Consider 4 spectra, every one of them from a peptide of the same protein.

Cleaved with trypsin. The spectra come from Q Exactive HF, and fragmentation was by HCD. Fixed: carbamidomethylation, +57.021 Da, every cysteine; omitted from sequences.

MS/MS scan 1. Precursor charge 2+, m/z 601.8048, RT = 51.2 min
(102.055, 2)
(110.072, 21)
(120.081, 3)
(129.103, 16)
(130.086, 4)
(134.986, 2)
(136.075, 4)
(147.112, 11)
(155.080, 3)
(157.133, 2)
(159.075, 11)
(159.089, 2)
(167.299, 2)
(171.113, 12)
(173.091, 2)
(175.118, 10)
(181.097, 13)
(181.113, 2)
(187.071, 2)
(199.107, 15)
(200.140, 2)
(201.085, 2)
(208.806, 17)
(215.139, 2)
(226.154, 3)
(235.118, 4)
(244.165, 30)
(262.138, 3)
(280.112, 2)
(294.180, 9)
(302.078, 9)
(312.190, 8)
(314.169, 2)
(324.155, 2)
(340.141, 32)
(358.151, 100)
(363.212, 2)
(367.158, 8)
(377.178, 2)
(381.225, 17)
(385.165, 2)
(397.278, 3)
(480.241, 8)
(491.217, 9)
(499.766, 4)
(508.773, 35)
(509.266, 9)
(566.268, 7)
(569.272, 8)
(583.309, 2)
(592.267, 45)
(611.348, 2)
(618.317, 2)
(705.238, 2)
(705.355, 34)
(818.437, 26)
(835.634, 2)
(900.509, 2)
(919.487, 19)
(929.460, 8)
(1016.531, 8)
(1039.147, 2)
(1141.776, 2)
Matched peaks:
  175.118 y1
  377.178 y3
  491.217 y4
  592.267 y5
  705.355 y6
  818.437 y7
  919.487 y8
  1016.531 y9
  508.773 y9 2+
  187.071 b2
  385.165 b4
  611.348 b6
  499.766 y9-H2O 2+
  367.158 b4-H2O
  480.241 b5-H2O
  159.075 a2
  294.180 internal PTL-H2O
  312.190 internal PTL
Likeliest peptide: DAPTLITNSDR (confident)

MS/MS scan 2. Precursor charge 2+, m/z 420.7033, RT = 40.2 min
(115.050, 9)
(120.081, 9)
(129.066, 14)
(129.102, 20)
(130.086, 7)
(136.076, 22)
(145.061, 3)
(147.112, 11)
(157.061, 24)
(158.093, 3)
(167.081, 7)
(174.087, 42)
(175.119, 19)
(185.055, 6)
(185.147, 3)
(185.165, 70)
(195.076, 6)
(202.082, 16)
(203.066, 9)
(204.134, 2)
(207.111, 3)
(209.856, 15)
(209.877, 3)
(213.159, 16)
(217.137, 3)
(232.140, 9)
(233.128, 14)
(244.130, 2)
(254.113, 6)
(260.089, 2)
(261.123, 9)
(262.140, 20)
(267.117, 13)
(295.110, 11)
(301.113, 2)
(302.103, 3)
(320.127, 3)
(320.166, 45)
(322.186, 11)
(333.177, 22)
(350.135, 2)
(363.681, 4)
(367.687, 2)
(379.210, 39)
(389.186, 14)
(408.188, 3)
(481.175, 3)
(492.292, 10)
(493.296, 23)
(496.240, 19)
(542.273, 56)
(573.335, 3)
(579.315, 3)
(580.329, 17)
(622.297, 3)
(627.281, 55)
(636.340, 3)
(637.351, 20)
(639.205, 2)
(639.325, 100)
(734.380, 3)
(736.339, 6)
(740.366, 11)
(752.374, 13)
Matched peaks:
  175.119 y1
  232.140 y2
  379.210 y3
  542.273 y4
  639.325 y5
  320.166 y5 2+
  363.681 y6 2+
  202.082 b2
  158.093 y1-NH3
  622.297 y5-NH3
  185.055 b2-NH3
  174.087 a2
  233.128 internal PY-CO
  261.123 internal PY
  120.081 immonium F
  136.076 immonium Y
Likeliest peptide: NSPYFGR (confident)

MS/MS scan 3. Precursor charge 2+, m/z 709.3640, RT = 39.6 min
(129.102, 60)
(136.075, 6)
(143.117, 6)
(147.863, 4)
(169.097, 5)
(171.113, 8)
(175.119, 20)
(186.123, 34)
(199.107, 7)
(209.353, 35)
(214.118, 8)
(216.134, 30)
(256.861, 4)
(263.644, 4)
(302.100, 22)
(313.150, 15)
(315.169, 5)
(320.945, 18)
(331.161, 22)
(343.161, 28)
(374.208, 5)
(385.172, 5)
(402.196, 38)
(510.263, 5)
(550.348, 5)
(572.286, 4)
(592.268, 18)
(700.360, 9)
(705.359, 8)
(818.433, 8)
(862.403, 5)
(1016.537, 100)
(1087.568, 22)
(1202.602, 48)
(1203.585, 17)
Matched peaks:
  175.119 y1
  592.268 y5
  705.359 y6
  818.433 y7
  1016.537 y9
  1087.568 y10
  1202.602 y11
  216.134 b2
  331.161 b3
  402.196 b4
  199.107 b2-NH3
  313.150 b3-H2O
  385.172 b4-NH3
  700.360 p-H2O 2+
  169.097 internal AP
  315.169 internal KDA
Likeliest peptide: SKDAPTLITNSDR (confident)

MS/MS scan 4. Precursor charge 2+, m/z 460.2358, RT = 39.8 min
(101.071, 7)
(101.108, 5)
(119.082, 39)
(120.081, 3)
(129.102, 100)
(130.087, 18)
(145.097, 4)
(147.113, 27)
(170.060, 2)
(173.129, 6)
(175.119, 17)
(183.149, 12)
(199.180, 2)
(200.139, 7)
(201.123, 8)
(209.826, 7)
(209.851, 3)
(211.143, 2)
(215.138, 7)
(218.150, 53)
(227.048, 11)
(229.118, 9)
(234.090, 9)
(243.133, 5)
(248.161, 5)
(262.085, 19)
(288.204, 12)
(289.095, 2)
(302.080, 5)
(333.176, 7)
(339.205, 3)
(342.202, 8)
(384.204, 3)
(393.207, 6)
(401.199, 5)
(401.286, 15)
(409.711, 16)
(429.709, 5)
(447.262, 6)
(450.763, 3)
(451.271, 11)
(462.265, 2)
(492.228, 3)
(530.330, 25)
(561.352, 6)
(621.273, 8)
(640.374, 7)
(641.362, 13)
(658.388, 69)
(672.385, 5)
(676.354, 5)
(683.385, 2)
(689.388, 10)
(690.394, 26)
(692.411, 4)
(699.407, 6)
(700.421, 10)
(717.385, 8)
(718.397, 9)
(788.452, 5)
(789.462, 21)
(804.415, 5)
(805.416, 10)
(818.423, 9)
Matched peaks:
  175.119 y1
  288.204 y2
  401.286 y3
  530.330 y4
  658.388 y5
  818.423 y6
  409.711 y6 2+
  262.085 b2
  640.374 y5-H2O
  641.362 y5-NH3
  401.199 y6-NH3 2+
  234.090 a2
  101.071 immonium Q
Likeliest peptide: TCQELLR (confident)

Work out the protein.
ATP-dependent DNA helicase (BSQ49_02310, A0A3S6QMU6, Liquorilactobacillus hordei).

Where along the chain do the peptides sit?
NSPYFGR (94-100), TCQELLR (653-659), SKDAPTLITNSDR (663-675), DAPTLITNSDR (665-675).

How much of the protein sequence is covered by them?
Out of 757 residues, 27; that is 4%.